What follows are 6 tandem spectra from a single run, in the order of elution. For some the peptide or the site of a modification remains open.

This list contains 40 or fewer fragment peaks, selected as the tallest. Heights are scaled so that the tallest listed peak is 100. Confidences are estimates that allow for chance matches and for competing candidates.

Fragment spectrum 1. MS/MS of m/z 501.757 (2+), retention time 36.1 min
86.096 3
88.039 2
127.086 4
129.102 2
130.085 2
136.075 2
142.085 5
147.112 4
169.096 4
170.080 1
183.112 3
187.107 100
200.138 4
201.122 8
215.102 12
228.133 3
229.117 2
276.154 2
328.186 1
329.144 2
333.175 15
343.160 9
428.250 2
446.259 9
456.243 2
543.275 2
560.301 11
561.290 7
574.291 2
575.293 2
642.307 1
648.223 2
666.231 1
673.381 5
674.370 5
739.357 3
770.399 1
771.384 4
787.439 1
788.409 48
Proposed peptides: {"DVNIN(+0.98)IGEK": "85%", "DVN(+0.98)INIGEK": "10%"}
The peaks do not settle the modification site.
Formula: C42H71N11O17
Assigned peaks (top candidate): imm. L/I at 86.096, a1 at 88.039, y1-H2O at 129.102, y1-NH3 at 130.085, y1 at 147.112, a2 at 187.107, int. NI-CO at 200.138, int. IN(+0.98)-CO at 201.122, b2 at 215.102, int. NI at 228.133, int. IN(+0.98) at 229.117, y2 at 276.154, b3 at 329.144, y3 at 333.175, int. NIN(+0.98) at 343.160, y4-H2O at 428.250, y4 at 446.259, int. NIN(+0.98)I at 456.243, y5-H2O at 543.275, y5 at 561.290, y6 at 674.370, y7-H2O at 770.399, y7-NH3 at 771.384, y7 at 788.409

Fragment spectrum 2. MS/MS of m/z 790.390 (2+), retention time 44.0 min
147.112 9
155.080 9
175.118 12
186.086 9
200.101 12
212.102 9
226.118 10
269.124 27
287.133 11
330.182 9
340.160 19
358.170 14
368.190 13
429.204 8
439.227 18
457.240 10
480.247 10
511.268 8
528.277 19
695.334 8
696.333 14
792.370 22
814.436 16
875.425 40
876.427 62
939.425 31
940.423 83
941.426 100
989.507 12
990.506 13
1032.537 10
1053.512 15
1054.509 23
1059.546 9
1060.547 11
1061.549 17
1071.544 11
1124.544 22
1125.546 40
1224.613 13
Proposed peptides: {"GAASAVAIPM(+15.99)SQGQ(+0.98)FK": "85%", "GAASAVAIPM(+15.99)SQ(+0.98)GQFK": "5%"}
The peaks do not settle the modification site.
Formula: C68H110N18O23S
Assigned peaks (top candidate): y1 at 147.112, b3 at 200.101, b4-H2O at 269.124, b4 at 287.133, b5-H2O at 340.160, b5 at 358.170, b6-H2O at 439.227, b6 at 457.240, y4 at 480.247, b7 at 528.277, y6 at 695.334, y8-CH4SO at 875.425, y8 at 939.425, y10-CH4SO at 1059.546, y10-CH4SO M+1 at 1060.547

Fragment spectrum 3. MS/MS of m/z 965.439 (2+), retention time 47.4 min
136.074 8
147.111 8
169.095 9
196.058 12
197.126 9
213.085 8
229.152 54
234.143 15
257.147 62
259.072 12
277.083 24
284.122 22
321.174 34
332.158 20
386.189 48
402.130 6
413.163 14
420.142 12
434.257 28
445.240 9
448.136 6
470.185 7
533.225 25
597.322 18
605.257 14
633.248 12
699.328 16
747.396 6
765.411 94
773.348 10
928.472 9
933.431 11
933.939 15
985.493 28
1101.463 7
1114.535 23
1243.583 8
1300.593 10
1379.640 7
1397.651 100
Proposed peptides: {"LE(+14.02)EM(+15.99)PGEEGYPAYLSSK": "85%", "another sequence or form": "15%"}
Formula: C85H128N18O31S
Assigned peaks: imm. Y at 136.074, y1 at 147.111, int. PA at 169.095, a2 at 229.152, y2 at 234.143, b2 at 257.147, int. EM(+15.99)-H2O at 259.072, int. EM(+15.99) at 277.083, int. PGE at 284.122, y3 at 321.174, int. YPA at 332.158, b3 at 386.189, int. E(+14.02)EM(+15.99)-H2O at 402.130, int. PGEE at 413.163, int. E(+14.02)EM(+15.99) at 420.142, y4 at 434.257, int. PAYL at 445.240, int. PGEEG at 470.185, b4 at 533.225, y5 at 597.322, int. PGEEGY at 633.248, y13++ at 699.328, y7-H2O at 747.396, y7 at 765.411, y8 at 928.472, parent-CH4SO++ at 933.431, parent-CH4SO++ M+1 at 933.939, y9 at 985.493, b10-CH4SO at 1101.463, y10 at 1114.535, y11 at 1243.583, y12 at 1300.593, y13-H2O at 1379.640, y13 at 1397.651

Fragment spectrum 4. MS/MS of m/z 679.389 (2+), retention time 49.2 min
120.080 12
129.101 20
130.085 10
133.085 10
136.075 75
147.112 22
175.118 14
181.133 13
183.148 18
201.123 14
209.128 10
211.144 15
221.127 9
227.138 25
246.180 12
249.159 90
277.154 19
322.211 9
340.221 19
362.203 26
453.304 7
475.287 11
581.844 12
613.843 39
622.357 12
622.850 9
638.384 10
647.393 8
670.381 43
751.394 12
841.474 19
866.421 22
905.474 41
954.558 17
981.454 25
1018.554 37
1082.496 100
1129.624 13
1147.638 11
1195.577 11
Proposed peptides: {"IP(+15.99)LLGQEM(+15.99)VVVK": "55%", "another sequence or form": "45%"}
Assigned peaks: y1-H2O at 129.101, y1-NH3 at 130.085, y1 at 147.112, b2-H2O at 209.128, b2 at 227.138, y2 at 246.180, b3-H2O at 322.211, b3 at 340.221, b4 at 453.304, y11-H2O++ at 613.843, y11++ at 622.850, b6 at 638.384, parent-CH4SO++ at 647.393, parent-H2O++ at 670.381, y8-CH4SO at 841.474, y8 at 905.474, y9-CH4SO at 954.558, y9 at 1018.554

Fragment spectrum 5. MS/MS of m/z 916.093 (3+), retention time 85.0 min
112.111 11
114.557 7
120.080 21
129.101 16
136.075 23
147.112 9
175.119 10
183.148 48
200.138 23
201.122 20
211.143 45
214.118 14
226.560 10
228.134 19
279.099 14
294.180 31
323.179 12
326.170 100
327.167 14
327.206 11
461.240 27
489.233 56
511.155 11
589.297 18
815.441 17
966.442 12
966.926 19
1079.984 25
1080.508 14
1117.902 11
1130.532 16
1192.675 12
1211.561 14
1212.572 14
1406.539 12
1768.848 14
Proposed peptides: {"(+26.02)-IADYVNLVFDDEDDLDKM(+15.99)VAEFK": "40%", "another sequence or form": "60%"}
Assigned peaks: a1 at 112.111, imm. F at 120.080, y1-H2O at 129.101, imm. Y at 136.075, y1 at 147.112, a2 at 183.148, int. NL-CO at 200.138, b2 at 211.143, int. VN at 214.118, int. NL at 228.134, y2 at 294.180, b3 at 326.170, a4 at 461.240, b4 at 489.233, b7 at 815.441, y16++ at 966.442, y18++ at 1079.984

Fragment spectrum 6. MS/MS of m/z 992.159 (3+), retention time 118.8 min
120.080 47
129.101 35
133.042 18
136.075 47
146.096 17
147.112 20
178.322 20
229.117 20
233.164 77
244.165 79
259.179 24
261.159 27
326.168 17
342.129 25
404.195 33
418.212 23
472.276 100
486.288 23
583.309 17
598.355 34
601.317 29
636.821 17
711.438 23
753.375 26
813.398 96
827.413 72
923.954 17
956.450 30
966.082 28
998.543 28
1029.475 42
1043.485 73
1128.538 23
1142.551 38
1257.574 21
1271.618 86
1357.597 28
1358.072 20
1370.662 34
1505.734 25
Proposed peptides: {"KVQEIIESASEGYAVVEVSE(+14.02)PDEPVEK": "25%", "KVQEIIESASEGYAVVEVSEPD(+14.02)EPVEK": "10%", "another sequence or form": "65%"}
The peaks do not settle the modification site.
Assigned peaks (top candidate): y1-H2O at 129.101, imm. Y at 136.075, y1 at 147.112, int. VE at 229.117, int. EPV at 326.168, int. PDE at 342.129, y4 at 472.276, y5-H2O at 583.309, b5 at 598.355, y5 at 601.317, b6 at 711.438, b14++ at 753.375, y7 at 813.398, y8 at 956.450, b9 at 998.543, y9 at 1043.485, y10 at 1142.551, y12 at 1370.662, b14 at 1505.734

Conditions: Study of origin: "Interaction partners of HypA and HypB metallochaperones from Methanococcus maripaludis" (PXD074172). Sample species: Methanococcus maripaludis. Experimental condition: material: Strep-Tactin affinity-purified protein complexes. The digest was prepared with trypsin. Run on Orbitrap Fusion Lumos.